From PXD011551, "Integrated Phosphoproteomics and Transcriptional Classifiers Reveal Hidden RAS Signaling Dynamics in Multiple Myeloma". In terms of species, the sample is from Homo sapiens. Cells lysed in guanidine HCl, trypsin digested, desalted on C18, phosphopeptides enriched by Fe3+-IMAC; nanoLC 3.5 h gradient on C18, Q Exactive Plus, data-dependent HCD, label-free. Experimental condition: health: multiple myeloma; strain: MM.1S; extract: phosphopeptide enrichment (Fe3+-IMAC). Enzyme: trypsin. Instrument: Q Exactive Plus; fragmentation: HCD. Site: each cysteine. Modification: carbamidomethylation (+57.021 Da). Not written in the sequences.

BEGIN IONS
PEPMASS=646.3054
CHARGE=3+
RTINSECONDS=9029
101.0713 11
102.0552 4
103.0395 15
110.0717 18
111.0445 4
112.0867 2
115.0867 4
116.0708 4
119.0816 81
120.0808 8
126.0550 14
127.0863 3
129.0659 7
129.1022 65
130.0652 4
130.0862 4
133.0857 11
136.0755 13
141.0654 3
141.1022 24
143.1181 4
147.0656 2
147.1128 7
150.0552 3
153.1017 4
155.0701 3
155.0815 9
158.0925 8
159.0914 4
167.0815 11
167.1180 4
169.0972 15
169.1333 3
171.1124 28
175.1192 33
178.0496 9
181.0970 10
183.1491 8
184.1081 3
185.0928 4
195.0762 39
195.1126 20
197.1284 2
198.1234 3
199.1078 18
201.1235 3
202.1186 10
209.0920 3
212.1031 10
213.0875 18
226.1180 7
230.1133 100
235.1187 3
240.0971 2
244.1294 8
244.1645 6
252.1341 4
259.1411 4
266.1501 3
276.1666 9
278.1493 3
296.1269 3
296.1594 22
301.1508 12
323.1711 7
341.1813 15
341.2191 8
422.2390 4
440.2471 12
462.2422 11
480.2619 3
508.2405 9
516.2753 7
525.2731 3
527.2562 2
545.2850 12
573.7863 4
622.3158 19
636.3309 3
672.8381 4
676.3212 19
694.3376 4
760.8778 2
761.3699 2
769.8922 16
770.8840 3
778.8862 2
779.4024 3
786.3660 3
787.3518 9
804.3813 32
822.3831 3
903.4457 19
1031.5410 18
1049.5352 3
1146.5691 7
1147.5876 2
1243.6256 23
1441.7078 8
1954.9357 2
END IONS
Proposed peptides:
1) TQAPPTPDKVQMT[+79.9663]WTR (very high)
Formula: C81H130N23O28PS
Calculated mass: 1935.8914 Da
Mass error: +1.5 ppm
Species: Homo sapiens
Neutral mass: 1935.894 Da
Residues the ladder does not order: T1-Q2, P4-T13
Peaks accounted for: 230.1133 -> b2, 175.1192 -> y1, 804.3813 -> y6-98, 1243.6256 -> y10-98, 296.1594 -> int. PPT, 622.3158 -> y10-98^2+, 903.4457 -> y7-98, 213.0875 -> b2-17, 1031.5410 -> y8-98, 769.8922 -> y13-98^2+, 341.1813 -> int. PDK, 440.2471 -> int. PDKV, 545.2850 -> y4-98, 301.1508 -> b3, 101.0713 -> Q immonium, 462.2422 -> y3, 212.1031 -> b2-18, 202.1186 -> a2, 508.2405 -> int. PPTPD, 276.1666 -> y2, 158.0925 -> y1-17, 516.2753 -> y8-98^2+, 1146.5691 -> b11-17, 259.1411 -> y2-17, 159.0914 -> W immonium, 672.8381 -> y11-98^2+, 266.1501 -> int. APP, 278.1493 -> int. PPT-18, 636.3309 -> int. PPTPDK, 112.0867 -> R-17 immonium